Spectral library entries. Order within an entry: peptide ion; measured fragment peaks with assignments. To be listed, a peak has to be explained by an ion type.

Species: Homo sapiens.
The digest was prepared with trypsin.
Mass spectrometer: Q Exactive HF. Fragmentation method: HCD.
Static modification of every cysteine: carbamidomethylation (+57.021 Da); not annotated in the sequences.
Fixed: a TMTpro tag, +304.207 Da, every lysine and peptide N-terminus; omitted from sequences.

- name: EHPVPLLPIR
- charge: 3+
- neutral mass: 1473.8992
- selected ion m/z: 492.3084
mass/charge & I(rel) & Ion \\
904.60 & 508 & y8 \\
807.55 & 352 & y7 \\
708.48 & 9906 & y6 \\
691.45 & 517 & y6-NH3 \\
611.42 & 1209 & y5 \\
571.32 & 9999 & b2 \\
553.31 & 278 & b2-H2O \\
543.32 & 2114 & a2 \\
498.34 & 1410 & y4 \\
481.31 & 328 & y4-NH3 \\
434.26 & 4702 & b1 \\
406.26 & 412 & a1 \\
385.26 & 1538 & y3 \\
384.22 & 245 & b4^2+ \\
368.23 & 2330 & y3-NH3 \\
354.74 & 498 & y6^2+ \\
334.69 & 616 & b3^2+ \\
305.21 & 384 & cleaved tag \\
286.16 & 2202 & b2^2+ \\
271.18 & 243 & y2-NH3 \\
211.14 & 2198 & internal PL \\
197.13 & 389 & internal PV \\
183.15 & 1882 & internal PL-CO \\
175.12 & 1457 & y1 \\
169.13 & 4360 & internal PV-CO \\
110.07 & 2837 & imm H \\
$$$$
Match probability: 0.99

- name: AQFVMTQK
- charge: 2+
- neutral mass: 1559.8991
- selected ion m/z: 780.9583
mass/charge & I(rel) & Ion \\
1185.67 & 1690 & y7 \\
1110.60 & 1540 & b7 \\
1057.61 & 2323 & y6 \\
982.54 & 2194 & b6 \\
910.54 & 2677 & y5 \\
881.49 & 5312 & b5 \\
811.47 & 7006 & y4 \\
750.45 & 8911 & b4 \\
722.45 & 1693 & a4 \\
680.43 & 6598 & y3 \\
651.38 & 8033 & b3 \\
623.38 & 2612 & a3 \\
579.38 & 3253 & y2 \\
562.35 & 1188 & y2-NH3 \\
504.31 & 7571 & b2 \\
476.32 & 1155 & a2 \\
451.32 & 9999 & y1 \\
376.25 & 8802 & b1 \\
348.26 & 2522 & a1 \\
305.21 & 5391 & cleaved tag \\
$$$$
Match probability: 0.99

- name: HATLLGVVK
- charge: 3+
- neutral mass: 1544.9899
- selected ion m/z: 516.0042
mass/charge & I(rel) & Ion \\
897.55 & 629 & b6 \\
819.56 & 735 & y5 \\
727.44 & 1385 & b4 \\
709.43 & 483 & b4-H2O \\
706.48 & 4004 & y4 \\
699.45 & 504 & a4 \\
649.46 & 894 & y3 \\
614.36 & 3274 & b3 \\
596.35 & 1848 & b3-H2O \\
550.39 & 6562 & y2 \\
513.31 & 1792 & b2 \\
451.32 & 8168 & y1 \\
449.28 & 1522 & b6^2+ \\
442.27 & 3427 & b1 \\
420.77 & 604 & b5^2+ \\
414.28 & 674 & a1 \\
364.22 & 2600 & b4^2+ \\
355.22 & 2790 & b4-H2O^2+ \\
307.68 & 9408 & b3^2+ \\
305.21 & 876 & cleaved tag \\
298.68 & 9999 & b3-H2O^2+ \\
257.16 & 2428 & b2^2+ \\
221.64 & 2430 & b1^2+ \\
110.07 & 581 & imm H \\
$$$$
Match probability: 0.99

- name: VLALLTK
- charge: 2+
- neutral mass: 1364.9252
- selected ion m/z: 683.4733
mass/charge & I(rel) & Ion \\
962.66 & 3686 & y6 \\
915.62 & 888 & b6 \\
849.57 & 2900 & y5 \\
814.57 & 3010 & b5 \\
778.53 & 2712 & y4 \\
701.49 & 6786 & b4 \\
673.49 & 983 & a4 \\
665.45 & 5185 & y3 \\
588.40 & 9504 & b3 \\
560.41 & 1063 & a3 \\
552.37 & 6005 & y2 \\
517.37 & 6751 & b2 \\
451.32 & 6531 & y1 \\
404.28 & 9999 & b1 \\
376.29 & 4602 & a1 \\
305.21 & 3966 & cleaved tag \\
215.14 & 684 & internal LT \\
197.13 & 891 & internal LT-H2O \\
$$$$
Match probability: 0.99